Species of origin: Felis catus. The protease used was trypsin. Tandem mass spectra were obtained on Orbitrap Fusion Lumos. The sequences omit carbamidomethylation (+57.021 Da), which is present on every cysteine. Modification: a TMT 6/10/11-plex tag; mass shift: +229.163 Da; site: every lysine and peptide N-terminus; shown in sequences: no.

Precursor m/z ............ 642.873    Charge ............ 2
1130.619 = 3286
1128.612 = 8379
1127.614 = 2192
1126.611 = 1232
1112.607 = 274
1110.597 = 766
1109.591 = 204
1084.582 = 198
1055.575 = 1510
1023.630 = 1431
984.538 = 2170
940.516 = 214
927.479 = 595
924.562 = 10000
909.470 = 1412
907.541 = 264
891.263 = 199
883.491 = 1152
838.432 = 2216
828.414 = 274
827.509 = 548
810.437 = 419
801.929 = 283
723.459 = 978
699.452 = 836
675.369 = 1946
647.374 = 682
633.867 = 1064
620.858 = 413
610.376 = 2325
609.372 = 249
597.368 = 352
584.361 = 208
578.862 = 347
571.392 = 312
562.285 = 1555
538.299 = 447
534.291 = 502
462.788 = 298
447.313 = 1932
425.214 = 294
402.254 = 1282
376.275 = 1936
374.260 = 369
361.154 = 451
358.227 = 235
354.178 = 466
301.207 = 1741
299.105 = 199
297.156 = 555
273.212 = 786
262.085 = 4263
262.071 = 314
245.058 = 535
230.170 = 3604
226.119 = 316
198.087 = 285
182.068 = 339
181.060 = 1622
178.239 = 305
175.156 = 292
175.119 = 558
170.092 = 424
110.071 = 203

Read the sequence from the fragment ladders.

The precursor appears at m/z 642.873 with charge 2+; its neutral mass is 1283.731 Da.

y ladder (C-terminus first), start = water + proton (19.018):
y1 376.275: +357.257 = K(+229.16)
y2 447.313: +71.038 = A
y3 610.376: +163.063 = Y
y4 723.459: +113.083 = L/I
y5 883.491: +160.032 = C(+57.02)
y6 984.538: +101.047 = T
Whole peptide (MH+) minus the last y ion: 300.20 = A with the terminal +229.16

Reading from the N-terminal end, the b series starts at a proton (1.007):
b1 301.207: +300.200 = A with the terminal +229.16
b2 402.254: +101.047 = T
b3 562.285: +160.031 = C(+57.02)
b4 675.369: +113.084 = L/I
b5 838.432: +163.063 = Y
b6 909.470: +71.038 = A
From the end of the b ladder to the whole peptide (MH+, less water): 357.26 = K(+229.16)

The match is ATCLYAK (calculated mass 1283.731 Da). These steps cannot tell L from I.

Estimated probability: 0.99
Peak assignments: 230.170 cleaved tag, 273.212 a1, 301.207 b1, 374.260 a2, 376.275 y1, 402.254 b2, 447.313 y2, 534.291 a3, 562.285 b3, 610.376 y3, 633.867 precursor-H2O²⁺, 647.374 a4, 675.369 b4, 723.459 y4, 810.437 a5, 838.432 b5, 883.491 y5, 909.470 b6, 984.538 y6